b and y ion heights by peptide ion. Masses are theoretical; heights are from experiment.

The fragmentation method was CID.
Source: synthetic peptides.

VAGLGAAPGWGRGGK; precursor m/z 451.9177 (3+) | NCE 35
131.081 , 1 (y3(2+))
147.113 , 1 (y1)
171.113 , 7 (b2)
204.134 , 1 (y2)
209.132 , 1 (y4(2+))
228.134 , 3 (b3)
261.156 , 1 (y3)
330.682 , 1 (y6(2+))
341.218 , 6 (b4)
359.193 , 1 (y7(2+))
398.240 , 3 (b5)
417.257 , 2 (y4)
443.238 , 21 (y9(2+))
469.277 , 1 (b6)
474.278 , 1 (y5)
478.757 , 5 (y10(2+))
507.267 , 47 (y11(2+))
540.314 , 4 (b7)
547.299 , 5 (b12(2+))
563.809 , 8 (y12(2+))
575.809 , 3 (b13(2+))
592.320 , 100 (y13(2+))
604.320 , 2 (b14(2+))
627.839 , 20 (y14(2+))
637.367 , 1 (b8)
660.358 , 1 (y6)
694.388 , 1 (b9)
717.379 , 1 (y7)
814.432 , 1 (y8)
880.468 , 1 (b10)
885.469 , 1 (y9)
956.506 , 1 (y10)
1013.528 , 1 (y11)
1093.590 , 1 (b12)

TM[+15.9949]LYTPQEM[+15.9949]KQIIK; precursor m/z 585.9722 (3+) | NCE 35
187.144 , 1 (y3(2+))
249.090 , 8 (b2)
251.173 , 1 (y4(2+))
260.197 , 1 (y2)
315.221 , 1 (y5(2+))
362.174 , 4 (b3)
373.281 , 1 (y3)
388.739 , 2 (y6(2+))
453.260 , 1 (y7(2+))
501.340 , 2 (y4)
517.289 , 1 (y8(2+))
525.238 , 2 (b4)
565.816 , 12 (y9(2+))
616.339 , 11 (y10(2+))
626.285 , 1 (b5)
628.289 , 1 (b10(2+))
629.434 , 1 (y5)
692.318 , 1 (b11(2+))
697.871 , 38 (y11(2+))
723.338 , 3 (b6)
748.860 , 3 (b12(2+))
754.413 , 100 (y12(2+))
776.470 , 1 (y6)
805.402 , 3 (b13(2+))
851.397 , 1 (b7)
905.512 , 1 (y7)
980.439 , 1 (b8)
1033.571 , 1 (y8)
1127.475 , 1 (b9)
1130.624 , 1 (y9)
1231.672 , 1 (y10)

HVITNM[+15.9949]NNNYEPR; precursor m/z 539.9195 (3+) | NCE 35
175.119 , 5 (y1)
201.111 , 1 (y3(2+))
226.137 , 1 (b4(2+))
237.135 , 9 (b2)
272.172 , 100 (y2)
282.642 , 3 (y4(2+))
283.158 , 3 (b5(2+))
339.664 , 6 (y5(2+))
350.219 , 15 (b3)
356.676 , 45 (b6(2+))
396.685 , 10 (y6(2+))
401.214 , 61 (y3)
413.697 , 18 (b7(2+))
451.266 , 7 (b4)
453.707 , 22 (y7(2+))
470.719 , 71 (b8(2+))
527.740 , 32 (b9(2+))
564.278 , 69 (y4)
565.309 , 41 (b5)
584.246 , 4 (y9(2+))
609.272 , 68 (b10(2+))
634.770 , 6 (y10(2+))
673.793 , 41 (b11(2+))
678.321 , 50 (y5)
691.312 , 6 (y11(2+))
712.345 , 18 (b6)
722.320 , 4 (b12(2+))
740.846 , 1 (y12(2+))
792.363 , 17 (y6)
826.388 , 8 (b7)
906.406 , 13 (y7)
940.431 , 4 (b8)
1053.442 , 1 (y8)
1054.474 , 3 (b9)
1167.485 , 1 (y9)
1217.537 , 1 (b10)

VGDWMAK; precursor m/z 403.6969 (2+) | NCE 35
147.113 , 7 (y1)
157.097 , 18 (b2)
218.150 , 9 (y2)
272.124 , 8 (b3)
325.652 , 4 (y5(2+))
349.190 , 10 (y3)
354.163 , 1 (y6(2+))
458.203 , 4 (b4)
535.270 , 15 (y4)
589.244 , 4 (b5)
650.297 , 62 (y5)
660.281 , 9 (b6)
707.318 , 100 (y6)

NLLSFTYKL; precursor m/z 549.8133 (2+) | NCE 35
228.134 , 30 (b2)
260.197 , 6 (y2)
336.192 , 1 (y5(2+))
341.218 , 40 (b3)
423.260 , 5 (y3)
428.250 , 8 (b4)
436.250 , 3 (y7(2+))
484.266 , 30 (b8(2+))
524.308 , 9 (y4)
575.319 , 2 (b5)
671.376 , 15 (y5)
676.366 , 4 (b6)
758.408 , 78 (y6)
839.430 , 12 (b7)
871.492 , 100 (y7)
967.525 , 15 (b8)
984.576 , 1 (y8)

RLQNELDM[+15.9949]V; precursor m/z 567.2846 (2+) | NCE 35
265.122 , 47 (y2)
270.192 , 6 (b2)
321.172 , 7 (b5(2+))
380.149 , 72 (y3)
398.251 , 50 (b3)
435.227 , 19 (b7(2+))
493.233 , 68 (y4)
512.294 , 32 (b4)
622.275 , 6 (y5)
641.337 , 62 (b5)
736.318 , 34 (y6)
754.421 , 100 (b6)
864.377 , 2 (y7)
869.448 , 89 (b7)
977.461 , 3 (y8)
1016.483 , 45 (b8)

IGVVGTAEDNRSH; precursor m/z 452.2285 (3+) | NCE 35
156.077 , 1 (y1)
171.113 , 7 (b2)
200.109 , 1 (y3(2+))
243.109 , 1 (y2)
257.130 , 4 (y4(2+))
270.181 , 12 (b3)
314.644 , 1 (y5(2+))
369.250 , 8 (b4)
379.165 , 1 (y6(2+))
399.210 , 1 (y3)
414.683 , 3 (y7(2+))
426.271 , 1 (b5)
465.207 , 5 (y8(2+))
493.718 , 53 (y9(2+))
513.253 , 1 (y4)
527.319 , 1 (b6)
543.252 , 93 (y10(2+))
556.788 , 1 (b11(2+))
592.786 , 39 (y11(2+))
598.356 , 1 (b7)
600.304 , 1 (b12(2+))
621.297 , 100 (y12(2+))
628.280 , 1 (y5)
727.398 , 1 (b8)
757.322 , 1 (y6)
828.359 , 1 (y7)
842.425 , 1 (b9)
986.429 , 1 (y9)

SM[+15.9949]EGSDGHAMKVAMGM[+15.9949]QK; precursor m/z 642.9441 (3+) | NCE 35
235.075 , 10 (b2)
240.118 , 2 (y4(2+))
275.171 , 1 (y2)
305.638 , 1 (y5(2+))
341.157 , 1 (y6(2+))
364.117 , 4 (b3)
409.143 , 2 (b8(2+))
421.139 , 1 (b4)
422.207 , 1 (y3)
444.661 , 3 (b9(2+))
454.738 , 1 (y8(2+))
479.228 , 6 (y4)
508.171 , 4 (b5)
510.181 , 2 (b10(2+))
520.258 , 3 (y9(2+))
574.229 , 6 (b11(2+))
610.269 , 35 (y5)
623.198 , 12 (b6)
623.763 , 12 (b12(2+))
624.307 , 44 (y11(2+))
652.817 , 10 (y12(2+))
659.282 , 4 (b13(2+))
680.219 , 14 (b7)
681.306 , 16 (y6)
710.331 , 5 (y13(2+))
724.802 , 3 (b14(2+))
753.847 , 7 (y14(2+))
780.374 , 7 (y7)
782.357 , 45 (y15(2+))
817.278 , 5 (b8)
826.830 , 1 (b16(2+))
846.879 , 100 (y16(2+))
888.315 , 3 (b9)
890.860 , 6 (b17(2+))
908.469 , 4 (y8)
920.396 , 2 (y17(2+))
1019.356 , 4 (b10)
1039.510 , 2 (y9)
1110.547 , 1 (y10)
1147.451 , 1 (b11)
1246.519 , 1 (b12)
1247.606 , 1 (y11)
1317.556 , 1 (b13)
1419.654 , 1 (y13)
1506.686 , 1 (y14)

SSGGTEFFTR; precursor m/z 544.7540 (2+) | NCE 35
175.071 , 20 (b2)
175.119 , 20 (y1)
232.093 , 2 (b3)
276.167 , 25 (y2)
289.114 , 6 (b4)
350.177 , 1 (y5(2+))
390.162 , 11 (b5)
400.701 , 2 (y6(2+))
423.235 , 41 (y3)
429.211 , 1 (y7(2+))
457.722 , 14 (y8(2+))
501.238 , 35 (y9(2+))
519.205 , 13 (b6)
570.303 , 62 (y4)
666.273 , 10 (b7)
699.346 , 65 (y5)
800.394 , 26 (y6)
813.341 , 9 (b8)
857.415 , 23 (y7)
914.389 , 100 (b9)
914.437 , 100 (y8)
1001.469 , 1 (y9)

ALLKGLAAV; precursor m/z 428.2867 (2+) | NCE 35
185.128 , 24 (b2)
189.123 , 14 (y2)
242.168 , 7 (b5(2+))
260.160 , 10 (y3)
298.213 , 11 (b3)
334.229 , 2 (b7(2+))
336.226 , 6 (y7(2+))
369.747 , 35 (b8(2+))
373.245 , 2 (y4)
483.329 , 1 (b5)
558.361 , 15 (y6)
596.413 , 18 (b6)
667.450 , 30 (b7)
671.445 , 77 (y7)
738.487 , 100 (b8)
784.529 , 1 (y8)

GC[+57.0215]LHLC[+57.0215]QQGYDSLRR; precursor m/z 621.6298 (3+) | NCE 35
175.119 , 1 (y1)
218.059 , 6 (b2)
266.172 , 15 (y4(2+))
291.147 , 3 (b5(2+))
323.685 , 1 (y5(2+))
331.143 , 2 (b3)
331.220 , 2 (y2)
371.162 , 1 (b6(2+))
405.217 , 1 (y6(2+))
433.728 , 4 (y7(2+))
435.191 , 1 (b7(2+))
444.304 , 1 (y3)
468.202 , 10 (b4)
497.757 , 2 (y8(2+))
499.221 , 1 (b8(2+))
527.732 , 2 (b9(2+))
531.336 , 8 (y4)
561.786 , 6 (y9(2+))
581.286 , 14 (b5)
609.263 , 2 (b10(2+))
641.802 , 34 (y10(2+))
646.363 , 1 (y5)
666.777 , 1 (b11(2+))
698.344 , 96 (y11(2+))
710.293 , 1 (b12(2+))
741.317 , 4 (b6)
766.835 , 100 (b13(2+))
766.873 , 100 (y12(2+))
809.426 , 1 (y6)
823.415 , 58 (y13(2+))
844.885 , 10 (b14(2+))
866.448 , 1 (y7)
869.376 , 2 (b7)
903.430 , 1 (y14(2+))
994.506 , 1 (y8)
997.434 , 1 (b8)
1054.456 , 1 (b9)
1122.565 , 1 (y9)
1217.519 , 1 (b10)
1282.596 , 1 (y10)
1332.546 , 5 (b11)
1419.578 , 1 (b12)
1532.662 , 1 (b13)
1532.739 , 1 (y12)

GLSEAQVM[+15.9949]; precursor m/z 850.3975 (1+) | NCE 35
258.145 , 1 (b3)
265.122 , 2 (y2)
387.187 , 1 (b4)
393.180 , 5 (y3)
458.225 , 5 (b5)
464.217 , 6 (y4)
586.283 , 20 (b6)
593.260 , 3 (y5)
680.292 , 10 (y6)
685.352 , 100 (b7)
793.376 , 1 (y7)

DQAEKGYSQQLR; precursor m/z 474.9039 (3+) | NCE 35
175.119 , 1 (y1)
244.093 , 27 (b2)
272.664 , 1 (y4(2+))
286.637 , 1 (b5(2+))
288.203 , 5 (y2)
315.130 , 4 (b3)
315.148 , 4 (b6(2+))
316.180 , 7 (y5(2+))
396.680 , 1 (b7(2+))
397.711 , 1 (y6(2+))
416.262 , 9 (y3)
426.222 , 2 (y7(2+))
440.196 , 2 (b8(2+))
444.173 , 7 (b4)
490.270 , 7 (y8(2+))
504.225 , 1 (b9(2+))
544.320 , 6 (y4)
554.791 , 24 (y9(2+))
568.254 , 2 (b10(2+))
590.309 , 100 (y10(2+))
624.796 , 1 (b11(2+))
629.289 , 1 (b6)
631.352 , 7 (y5)
792.352 , 3 (b7)
794.416 , 1 (y6)
851.437 , 1 (y7)
879.384 , 1 (b8)
1007.443 , 1 (b9)

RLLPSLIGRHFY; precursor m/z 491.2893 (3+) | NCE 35
182.081 , 3 (y1)
192.142 , 1 (b3(2+))
240.668 , 1 (b4(2+))
270.192 , 1 (b2)
284.184 , 1 (b5(2+))
311.658 , 1 (y4(2+))
329.150 , 13 (y2)
340.726 , 4 (b6(2+))
383.277 , 5 (b3)
396.711 , 13 (y6(2+))
397.268 , 5 (b7(2+))
425.779 , 1 (b8(2+))
453.253 , 4 (y7(2+))
466.208 , 2 (y3)
480.329 , 1 (b4)
496.769 , 1 (y8(2+))
503.830 , 8 (b9(2+))
545.296 , 2 (y9(2+))
567.361 , 15 (b5)
572.359 , 100 (b10(2+))
622.310 , 2 (y4)
645.893 , 19 (b11(2+))
658.380 , 1 (y11(2+))
679.331 , 33 (y5)
680.445 , 42 (b6)
792.415 , 12 (y6)
793.529 , 6 (b7)
850.551 , 1 (b8)
905.499 , 1 (y7)
992.531 , 1 (y8)
1006.652 , 1 (b9)
1089.584 , 1 (y9)
1143.711 , 1 (b10)
1202.668 , 1 (y10)
1315.752 , 1 (y11)